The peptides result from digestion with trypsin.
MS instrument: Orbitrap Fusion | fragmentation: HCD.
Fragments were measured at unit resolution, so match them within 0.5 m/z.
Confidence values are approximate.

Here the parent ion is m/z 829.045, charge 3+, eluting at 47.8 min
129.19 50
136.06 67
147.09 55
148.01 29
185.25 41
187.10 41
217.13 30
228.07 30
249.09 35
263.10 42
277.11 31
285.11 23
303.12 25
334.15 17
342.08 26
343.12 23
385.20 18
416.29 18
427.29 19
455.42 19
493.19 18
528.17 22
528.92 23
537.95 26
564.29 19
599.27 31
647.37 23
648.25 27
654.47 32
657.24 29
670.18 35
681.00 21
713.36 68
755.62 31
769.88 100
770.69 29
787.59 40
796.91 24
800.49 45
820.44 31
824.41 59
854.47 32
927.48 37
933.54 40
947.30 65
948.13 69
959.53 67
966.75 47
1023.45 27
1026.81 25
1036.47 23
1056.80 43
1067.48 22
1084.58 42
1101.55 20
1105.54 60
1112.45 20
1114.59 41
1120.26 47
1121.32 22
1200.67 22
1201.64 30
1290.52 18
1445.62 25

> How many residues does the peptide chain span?
22 residues long.

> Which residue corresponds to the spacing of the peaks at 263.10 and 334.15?
The separation is 71.05, consistent with alanine (A) at residue mass 71.04.

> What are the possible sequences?
M[Oxidation]HENAAWLDGQRLPPQGYAADE
Assignment confidence: high, 99%

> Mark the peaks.
769.88: b(13)(2+)
713.36: b(12)(2+)
959.53: b(17)(2+)
136.06: imm(Y)
947.30: y(9)
263.10: y(2)
1084.58: b(9)
670.18: b(6)
599.27: b(5)
1036.47: y(19)(2+)
285.11: b(2)
1067.48: b(9)-NH3 or b(19)-H2O(2+)
528.17: b(4)
1112.45: b(20)(2+)
334.15: y(3)

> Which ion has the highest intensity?
The signal at m/z 769.88 is annotated b(13)(2+): the first 13 residues (MHENAAWLDGQRL), charge 2+.

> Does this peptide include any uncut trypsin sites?
1, on the C-terminal side of R12.